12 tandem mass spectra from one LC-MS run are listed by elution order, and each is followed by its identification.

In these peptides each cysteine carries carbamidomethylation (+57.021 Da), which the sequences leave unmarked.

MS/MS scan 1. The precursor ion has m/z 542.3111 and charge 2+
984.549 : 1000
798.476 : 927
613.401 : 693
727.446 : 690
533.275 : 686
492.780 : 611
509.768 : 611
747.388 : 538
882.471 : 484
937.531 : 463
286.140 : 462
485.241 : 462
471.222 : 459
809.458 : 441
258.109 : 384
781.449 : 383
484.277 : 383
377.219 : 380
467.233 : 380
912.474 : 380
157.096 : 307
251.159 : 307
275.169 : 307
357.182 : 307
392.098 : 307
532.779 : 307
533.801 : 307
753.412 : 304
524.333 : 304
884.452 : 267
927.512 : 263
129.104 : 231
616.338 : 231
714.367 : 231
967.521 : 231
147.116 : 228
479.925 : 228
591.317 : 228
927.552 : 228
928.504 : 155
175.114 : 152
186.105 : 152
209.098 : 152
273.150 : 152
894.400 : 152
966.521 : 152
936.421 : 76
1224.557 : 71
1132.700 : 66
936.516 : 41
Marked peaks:
984.55  y_9
798.48  y_7
613.40  y_5
727.45  y_6
492.78  y_9^2+
286.14  b_3
471.22  b_5
809.46  b_8
258.11  internal GEA
781.45  y_7-NH3
157.10  b_2
275.17  y_2
357.18  b_4
533.80  parent-NH3^2+
927.51  y_8
129.10  a_2
967.52  y_9-NH3
966.52  y_9-H2O
Peptide: VGEANPKLQK 99%
Molecular formula: C47H82N14O15
Calculated monoisotopic mass: 1082.6084 Da
Intensity explained: 47%
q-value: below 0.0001
Organism: Homo sapiens
Precursor neutral mass: 1082.608 Da
Order not shown by the fragments: P6-L8, Q9-K10

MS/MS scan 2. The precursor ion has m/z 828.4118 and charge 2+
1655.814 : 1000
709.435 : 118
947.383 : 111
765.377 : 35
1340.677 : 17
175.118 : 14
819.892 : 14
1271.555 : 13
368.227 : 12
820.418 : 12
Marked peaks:
1655.81  parent
709.44  y_7
947.38  b_8
1340.68  y_12
175.12  y_1
819.89  parent-NH3^2+
1271.56  b_12
368.23  y_3-NH3
Peptide: SVECRAEDAPGVPLR 90%
Molecular formula: C68H114N22O24S
Calculated monoisotopic mass: 1654.8097 Da
Intensity explained: 96%
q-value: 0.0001
Organism: Homo sapiens
Precursor neutral mass: 1654.809 Da
Order not shown by the fragments: S1-E3, C4-D8, A9-V12, P13-L14

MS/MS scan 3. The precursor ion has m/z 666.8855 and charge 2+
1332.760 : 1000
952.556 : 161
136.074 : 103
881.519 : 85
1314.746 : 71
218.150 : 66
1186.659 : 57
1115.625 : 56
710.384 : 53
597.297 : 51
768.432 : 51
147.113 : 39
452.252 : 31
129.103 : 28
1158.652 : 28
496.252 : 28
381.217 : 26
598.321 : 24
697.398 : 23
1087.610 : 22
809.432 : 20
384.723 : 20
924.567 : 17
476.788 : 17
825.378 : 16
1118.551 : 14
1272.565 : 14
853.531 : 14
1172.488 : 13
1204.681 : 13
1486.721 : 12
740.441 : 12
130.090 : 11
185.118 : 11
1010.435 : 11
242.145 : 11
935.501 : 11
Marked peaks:
1332.76  parent
952.56  b_9
136.07  imm Y
881.52  b_8
218.15  y_2
1186.66  b_11
1115.63  b_10
768.43  b_7
147.11  y_1
452.25  y_4
129.10  y_1-H2O
381.22  y_3
697.40  b_6
384.72  b_7^2+
924.57  a_9
476.79  b_9^2+
853.53  a_8
740.44  a_7
Peptide: QRLAEVALAYAK 98%
Molecular formula: C60H101N17O17
Calculated monoisotopic mass: 1331.7561 Da
Intensity explained: 81%
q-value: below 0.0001
Organism: Homo sapiens
Precursor neutral mass: 1331.756 Da
Order not shown by the fragments: Q1-V6

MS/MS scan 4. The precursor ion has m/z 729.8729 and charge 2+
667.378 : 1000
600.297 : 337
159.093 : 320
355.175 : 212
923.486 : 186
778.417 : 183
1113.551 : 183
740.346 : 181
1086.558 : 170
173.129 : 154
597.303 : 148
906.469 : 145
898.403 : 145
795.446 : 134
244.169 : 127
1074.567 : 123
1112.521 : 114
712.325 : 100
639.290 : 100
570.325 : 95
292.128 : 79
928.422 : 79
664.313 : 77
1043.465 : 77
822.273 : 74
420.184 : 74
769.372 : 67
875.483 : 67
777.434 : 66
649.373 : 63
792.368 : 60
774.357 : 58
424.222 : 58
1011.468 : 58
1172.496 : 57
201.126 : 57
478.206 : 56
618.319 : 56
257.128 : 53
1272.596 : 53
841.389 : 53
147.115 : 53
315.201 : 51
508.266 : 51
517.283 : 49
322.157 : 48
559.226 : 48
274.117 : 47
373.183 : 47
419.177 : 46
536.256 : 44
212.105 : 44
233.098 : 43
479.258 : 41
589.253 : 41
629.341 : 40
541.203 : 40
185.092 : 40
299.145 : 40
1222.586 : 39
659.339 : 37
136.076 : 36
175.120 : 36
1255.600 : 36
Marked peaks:
667.38  y_7
159.09  imm W
355.18  b_3-H2O
923.49  y_9
778.42  y_8-NH3
1086.56  y_10
906.47  y_9-NH3
795.45  y_8
244.17  y_2
570.33  y_6
292.13  internal YQ
664.31  b_5
777.43  y_8-H2O
649.37  y_7-H2O
792.37  b_6
774.36  b_6-H2O
424.22  internal PPGTA
478.21  internal WYQ
147.12  y_1
315.20  y_3
274.12  internal SW
373.18  b_3
536.26  b_4
136.08  imm Y
1255.60  y_11-NH3
Peptide: VSWYQQPPGTAPK 99%
Molecular formula: C68H99N17O19
Calculated monoisotopic mass: 1457.7303 Da
Intensity explained: 52%
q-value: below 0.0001
Organism: Homo sapiens
Precursor neutral mass: 1457.731 Da
Order not shown by the fragments: V1-W3, P8-T10

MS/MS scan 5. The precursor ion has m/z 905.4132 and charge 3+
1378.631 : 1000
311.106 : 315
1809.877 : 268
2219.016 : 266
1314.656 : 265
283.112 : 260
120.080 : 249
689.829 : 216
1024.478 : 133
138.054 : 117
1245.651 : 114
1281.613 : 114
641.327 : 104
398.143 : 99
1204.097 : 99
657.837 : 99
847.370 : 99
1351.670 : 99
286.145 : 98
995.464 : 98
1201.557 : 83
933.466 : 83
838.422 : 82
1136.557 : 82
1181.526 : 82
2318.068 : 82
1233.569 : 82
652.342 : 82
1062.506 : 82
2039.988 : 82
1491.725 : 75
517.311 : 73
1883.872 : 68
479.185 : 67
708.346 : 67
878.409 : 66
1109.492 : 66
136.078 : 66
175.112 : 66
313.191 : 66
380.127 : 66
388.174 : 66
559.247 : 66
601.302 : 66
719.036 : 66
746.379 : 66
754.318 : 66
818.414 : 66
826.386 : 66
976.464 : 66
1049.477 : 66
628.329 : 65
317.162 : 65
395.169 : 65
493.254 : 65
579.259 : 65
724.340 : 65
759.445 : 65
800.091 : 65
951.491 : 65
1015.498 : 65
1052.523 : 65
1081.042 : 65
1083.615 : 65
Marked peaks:
1378.63  y_12
311.11  b_2
1314.66  y_12-CH4SO
283.11  a_2
120.08  imm F
689.83  y_12^2+
1281.61  y_11
398.14  b_3
933.47  y_17-H2O^2+
2039.99  y_19-CH4SO
1491.73  y_13
517.31  y_4
1883.87  y_17
136.08  imm Y
380.13  b_3-H2O
746.38  y_13^2+
628.33  y_5-H2O
Peptide: M[Oxidation]YSVNGYTFGSLPGLSM[Oxidation]CAEDRVK 90%
Molecular formula: C116H180N30O39S3
Calculated monoisotopic mass: 2713.2186 Da
Intensity explained: 44%
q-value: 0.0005
Organism: Homo sapiens
Precursor neutral mass: 2713.218 Da
Order not shown by the fragments: M1-Y2, V4-Y7, T8-S11, G14-E20, D21-K24

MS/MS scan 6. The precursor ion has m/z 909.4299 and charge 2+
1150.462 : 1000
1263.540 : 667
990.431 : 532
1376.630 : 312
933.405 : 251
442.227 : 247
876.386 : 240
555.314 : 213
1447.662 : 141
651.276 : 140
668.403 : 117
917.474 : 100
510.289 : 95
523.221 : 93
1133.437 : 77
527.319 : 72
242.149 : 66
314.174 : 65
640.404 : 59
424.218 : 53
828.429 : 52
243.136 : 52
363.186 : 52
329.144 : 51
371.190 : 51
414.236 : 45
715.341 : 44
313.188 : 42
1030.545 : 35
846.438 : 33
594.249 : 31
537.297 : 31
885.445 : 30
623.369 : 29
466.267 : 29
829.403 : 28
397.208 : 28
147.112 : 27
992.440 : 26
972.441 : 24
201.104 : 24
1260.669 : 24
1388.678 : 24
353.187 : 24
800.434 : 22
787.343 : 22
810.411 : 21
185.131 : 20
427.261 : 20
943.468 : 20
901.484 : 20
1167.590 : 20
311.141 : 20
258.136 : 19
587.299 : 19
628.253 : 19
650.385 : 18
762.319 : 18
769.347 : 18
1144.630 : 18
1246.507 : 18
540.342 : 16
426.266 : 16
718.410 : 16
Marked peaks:
1150.46  y_11
1263.54  y_12
990.43  y_10
1376.63  y_13
933.41  y_9
442.23  b_5
876.39  y_8
555.31  b_6
1447.66  y_14
651.28  y_6
668.40  b_7
523.22  y_4
1133.44  y_11-NH3
527.32  a_6
242.15  b_3
640.40  a_7
424.22  b_5-H2O
828.43  b_8
243.14  internal LE
363.19  y_3
371.19  b_4
414.24  a_5
715.34  y_14-H2O^2+
594.25  y_5
537.30  b_6-H2O
885.45  b_9
147.11  y_1
353.19  b_4-H2O
800.43  a_8
810.41  b_8-H2O
1167.59  b_12
650.39  b_7-H2O
762.32  y_7-NH3
1246.51  y_12-NH3
Peptide: GALEALLCGGPQGACSEK 99%
Molecular formula: C74H124N22O27S2
Calculated monoisotopic mass: 1816.8448 Da
Intensity explained: 84%
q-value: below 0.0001
Organism: Homo sapiens
Precursor neutral mass: 1816.845 Da
Order not shown by the fragments: G1-L3, P11-Q12, S16-E17

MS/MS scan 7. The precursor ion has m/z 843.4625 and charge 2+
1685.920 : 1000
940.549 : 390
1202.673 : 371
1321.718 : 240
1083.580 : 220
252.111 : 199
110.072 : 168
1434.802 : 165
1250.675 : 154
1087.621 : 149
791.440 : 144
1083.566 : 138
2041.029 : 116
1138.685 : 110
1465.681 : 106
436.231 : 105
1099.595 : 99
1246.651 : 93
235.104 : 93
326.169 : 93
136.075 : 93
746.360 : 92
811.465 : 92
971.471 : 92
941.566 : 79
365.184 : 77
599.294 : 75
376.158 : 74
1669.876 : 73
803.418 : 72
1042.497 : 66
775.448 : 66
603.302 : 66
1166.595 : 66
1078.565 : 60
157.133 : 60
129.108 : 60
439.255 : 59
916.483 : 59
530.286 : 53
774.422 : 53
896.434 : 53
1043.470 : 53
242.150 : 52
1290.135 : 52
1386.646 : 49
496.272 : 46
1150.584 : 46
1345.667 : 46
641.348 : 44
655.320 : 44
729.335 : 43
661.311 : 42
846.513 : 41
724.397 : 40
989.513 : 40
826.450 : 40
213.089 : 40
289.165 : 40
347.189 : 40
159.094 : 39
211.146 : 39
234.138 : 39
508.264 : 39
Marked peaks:
940.55  y_9
1321.72  y_12
252.11  b_2
110.07  imm H
1434.80  y_13
1250.68  y_11
1087.62  y_10
436.23  b_4
136.08  imm Y
746.36  b_6
971.47  b_8
599.29  b_5
1166.60  b_10-NH3
242.15  internal VAA
729.34  b_6-NH3
347.19  b_3-H2O
Peptide: HNIAYFPQIVSVAAR 90%
Molecular formula: C78H120N22O20
Calculated monoisotopic mass: 1684.9049 Da
Intensity explained: 32%
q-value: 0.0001
Organism: Homo sapiens
Precursor neutral mass: 1684.910 Da
Order not shown by the fragments: H1-N2, P7-Q8, I9-R15

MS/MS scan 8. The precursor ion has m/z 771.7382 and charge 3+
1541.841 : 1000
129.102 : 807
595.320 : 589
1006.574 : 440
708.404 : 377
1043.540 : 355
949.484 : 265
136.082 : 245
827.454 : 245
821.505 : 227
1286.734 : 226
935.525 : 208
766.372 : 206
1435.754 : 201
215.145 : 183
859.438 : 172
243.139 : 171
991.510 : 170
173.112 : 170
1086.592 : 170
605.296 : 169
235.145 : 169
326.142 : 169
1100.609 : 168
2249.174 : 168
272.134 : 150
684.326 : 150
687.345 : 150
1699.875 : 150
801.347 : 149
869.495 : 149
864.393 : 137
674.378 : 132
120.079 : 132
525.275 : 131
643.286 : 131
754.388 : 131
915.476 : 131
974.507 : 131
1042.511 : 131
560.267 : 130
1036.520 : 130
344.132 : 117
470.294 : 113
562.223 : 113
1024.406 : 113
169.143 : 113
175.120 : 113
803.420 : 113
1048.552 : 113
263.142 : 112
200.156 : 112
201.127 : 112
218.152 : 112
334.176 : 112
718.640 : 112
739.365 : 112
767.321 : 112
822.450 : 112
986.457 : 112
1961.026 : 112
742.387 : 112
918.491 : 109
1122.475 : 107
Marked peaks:
595.32  y_4
1006.57  y_8
708.40  y_5
1043.54  b_9-H2O
827.45  b_7
935.53  y_7
974.51  b_8
1036.52  y_17-NH3^2+
175.12  y_1
1961.03  y_16
918.49  y_7-NH3
Peptide: [Gln->pyro-Glu]-QIKPYTLM[Oxidation]SM[Oxidation]VANLLYEKR 90%
Molecular formula: C104H169N25O30S2
Calculated monoisotopic mass: 2312.1909 Da
Intensity explained: 23%
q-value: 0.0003
Organism: Homo sapiens
Precursor neutral mass: 2312.193 Da
Order not shown by the fragments: Q1-K3, P4-L7, S9-V11, N13-L14, Y16-K18

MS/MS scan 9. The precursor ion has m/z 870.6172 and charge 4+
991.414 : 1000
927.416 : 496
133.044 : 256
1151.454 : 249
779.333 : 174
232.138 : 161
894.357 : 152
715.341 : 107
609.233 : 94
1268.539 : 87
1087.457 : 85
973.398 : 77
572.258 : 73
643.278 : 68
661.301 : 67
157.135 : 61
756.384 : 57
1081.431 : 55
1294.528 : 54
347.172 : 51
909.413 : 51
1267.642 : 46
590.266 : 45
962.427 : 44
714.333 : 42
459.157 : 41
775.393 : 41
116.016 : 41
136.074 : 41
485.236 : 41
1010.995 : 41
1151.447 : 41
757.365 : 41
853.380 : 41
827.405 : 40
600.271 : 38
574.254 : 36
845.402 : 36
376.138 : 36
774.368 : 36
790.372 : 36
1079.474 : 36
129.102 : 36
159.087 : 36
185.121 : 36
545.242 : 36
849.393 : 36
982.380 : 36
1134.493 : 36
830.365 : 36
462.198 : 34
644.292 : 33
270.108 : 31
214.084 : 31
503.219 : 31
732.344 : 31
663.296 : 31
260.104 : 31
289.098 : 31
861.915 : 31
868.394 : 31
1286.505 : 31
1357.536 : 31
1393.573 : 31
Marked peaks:
991.41  y_9
927.42  y_9-CH4SO
133.04  imm C(cam)
779.33  y_7
232.14  y_2
894.36  y_8
715.34  y_7-CH4SO
609.23  y_5
973.40  y_9-H2O
643.28  b_6-H2O
661.30  b_6
157.14  a_2
756.38  b_7-H2O
347.17  y_3
136.07  imm Y
1151.45  y_10
757.37  b_7-NH3
827.41  b_8-H2O
845.40  b_8
774.37  b_7
830.37  y_8-CH4SO
462.20  y_4
270.11  internal PDG
260.10  internal CV
289.10  internal CQ
Peptide: ALSCQTLAAGYYHTECVSGCVCPDGLM[Oxidation]DDGR 90%
Molecular formula: C141H219N41O52S5
Calculated monoisotopic mass: 3478.4356 Da
Intensity explained: 64%
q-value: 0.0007
Organism: Homo sapiens
Precursor neutral mass: 3478.440 Da
Order not shown by the fragments: A1-T6, A9-V21, G25-L26, G30-R31

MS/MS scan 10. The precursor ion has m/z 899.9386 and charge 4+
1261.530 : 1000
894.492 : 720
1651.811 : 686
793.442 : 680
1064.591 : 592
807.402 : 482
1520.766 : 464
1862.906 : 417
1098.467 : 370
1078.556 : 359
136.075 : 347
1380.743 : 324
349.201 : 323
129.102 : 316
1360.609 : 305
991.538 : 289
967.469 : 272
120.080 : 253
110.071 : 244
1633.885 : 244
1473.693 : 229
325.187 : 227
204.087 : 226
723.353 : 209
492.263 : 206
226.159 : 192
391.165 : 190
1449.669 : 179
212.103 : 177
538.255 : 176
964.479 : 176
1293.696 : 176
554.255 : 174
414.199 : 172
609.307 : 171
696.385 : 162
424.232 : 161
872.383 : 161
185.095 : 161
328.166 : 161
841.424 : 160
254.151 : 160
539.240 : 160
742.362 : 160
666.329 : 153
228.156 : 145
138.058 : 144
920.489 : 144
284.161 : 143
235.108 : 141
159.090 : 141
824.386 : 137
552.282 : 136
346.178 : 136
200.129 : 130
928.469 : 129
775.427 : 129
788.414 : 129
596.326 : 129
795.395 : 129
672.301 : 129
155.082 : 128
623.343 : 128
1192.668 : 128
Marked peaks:
1261.53  b_10
894.49  y_8
793.44  y_7
1064.59  y_10
1098.47  b_9
136.08  imm Y
1380.74  y_13
129.10  y_1-H2O
1360.61  b_11
967.47  y_19-H2O^2+
120.08  imm F
1633.89  y_16
1473.69  b_12
723.35  b_6
1293.70  y_12
696.39  y_6
328.17  internal TPF-H2O
254.15  internal PGV
666.33  b_5
824.39  b_7
346.18  internal TPF
775.43  y_7-H2O
672.30  b_11-NH3^2+
155.08  internal PG
1192.67  y_11
Peptide: KFDFQGTCNYVLATTGCPGVSTQGLTPFTVTTK 90%
Molecular formula: C159H246N40O51S2
Calculated monoisotopic mass: 3595.7327 Da
Intensity explained: 47%
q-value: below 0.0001
Organism: Homo sapiens
Precursor neutral mass: 3595.725 Da
Order not shown by the fragments: K1-Q5, C8-N9, A13-C17, P18-V20, G24-L25, F28-K33

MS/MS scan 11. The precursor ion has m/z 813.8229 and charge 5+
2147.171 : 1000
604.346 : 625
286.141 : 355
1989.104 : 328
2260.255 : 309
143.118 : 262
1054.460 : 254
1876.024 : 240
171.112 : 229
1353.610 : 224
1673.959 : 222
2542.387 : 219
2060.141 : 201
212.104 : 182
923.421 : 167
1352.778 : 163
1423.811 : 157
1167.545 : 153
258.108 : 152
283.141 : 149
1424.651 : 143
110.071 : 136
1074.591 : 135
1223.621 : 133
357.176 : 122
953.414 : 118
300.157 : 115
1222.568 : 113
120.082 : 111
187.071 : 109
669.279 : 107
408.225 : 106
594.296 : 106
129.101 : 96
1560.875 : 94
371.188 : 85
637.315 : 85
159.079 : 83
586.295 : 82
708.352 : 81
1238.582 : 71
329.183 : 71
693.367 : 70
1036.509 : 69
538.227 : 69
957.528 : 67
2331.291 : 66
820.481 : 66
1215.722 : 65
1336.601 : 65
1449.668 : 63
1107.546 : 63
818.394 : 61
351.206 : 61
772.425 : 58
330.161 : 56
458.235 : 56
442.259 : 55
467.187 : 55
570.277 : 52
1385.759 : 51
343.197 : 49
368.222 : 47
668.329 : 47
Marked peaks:
2147.17  y_19
604.35  y_5
286.14  b_3
1989.10  y_17
2260.26  y_20
143.12  a_2
1876.02  y_16
171.11  b_2
1673.96  y_14
2542.39  y_23
2060.14  y_18
212.10  internal PN
1352.78  y_11
1423.81  y_12
258.11  internal ADA
283.14  internal PNA
110.07  imm H
357.18  b_4
300.16  internal DAL
120.08  imm F
187.07  internal AD
408.23  y_3
129.10  y_1-H2O
1560.88  y_13
329.18  a_4
2331.29  y_21
1215.72  y_10
772.43  y_13-NH3^2+
467.19  internal HVDD
343.20  internal ALSA
668.33  b_7-NH3
Peptide: VADALTNAVAHVDDMPNALSALSDLHAHKLRVDPVNFK 90%
Molecular formula: C178H286N52O55S
Calculated monoisotopic mass: 4064.0902 Da
Intensity explained: 66%
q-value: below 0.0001
Organism: Homo sapiens
Precursor neutral mass: 4064.078 Da
Order not shown by the fragments: V1-A2, L5-M15, P16-N17, S23-D24, K29-D33, P34-V35, N36-K38

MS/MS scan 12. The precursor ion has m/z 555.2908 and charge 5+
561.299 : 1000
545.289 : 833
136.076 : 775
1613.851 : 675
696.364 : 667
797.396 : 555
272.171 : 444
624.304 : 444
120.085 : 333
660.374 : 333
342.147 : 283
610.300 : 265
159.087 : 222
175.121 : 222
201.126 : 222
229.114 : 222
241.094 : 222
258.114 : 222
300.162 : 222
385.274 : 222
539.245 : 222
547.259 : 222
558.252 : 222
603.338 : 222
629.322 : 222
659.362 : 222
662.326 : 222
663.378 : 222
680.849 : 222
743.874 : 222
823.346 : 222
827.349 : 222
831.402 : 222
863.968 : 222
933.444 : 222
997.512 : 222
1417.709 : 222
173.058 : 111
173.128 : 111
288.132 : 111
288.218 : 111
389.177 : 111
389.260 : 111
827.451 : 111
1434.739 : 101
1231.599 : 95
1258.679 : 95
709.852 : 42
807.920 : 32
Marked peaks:
561.30  y_5
1613.85  b_15
624.30  b_11^2+
660.37  y_6
175.12  y_1
539.25  b_9^2+
680.85  b_12^2+
827.35  b_7
863.97  b_16^2+
1417.71  b_13
1258.68  y_11
Peptide: ERGPEEEHLGILGPVIWAEVGDTIR 90%
Molecular formula: C123H194N34O39
Calculated monoisotopic mass: 2771.4242 Da
Intensity explained: 29%
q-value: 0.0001
Organism: Homo sapiens
Precursor neutral mass: 2771.418 Da
Order not shown by the fragments: E1-E7, H8-L9, G10-I11, W17-E19, G21-I24

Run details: Organisms in this study: Homo sapiens and Trypanosoma cruzi cruzi. Proteins were digested with trypsin. Source instrument: TripleTOF 6600.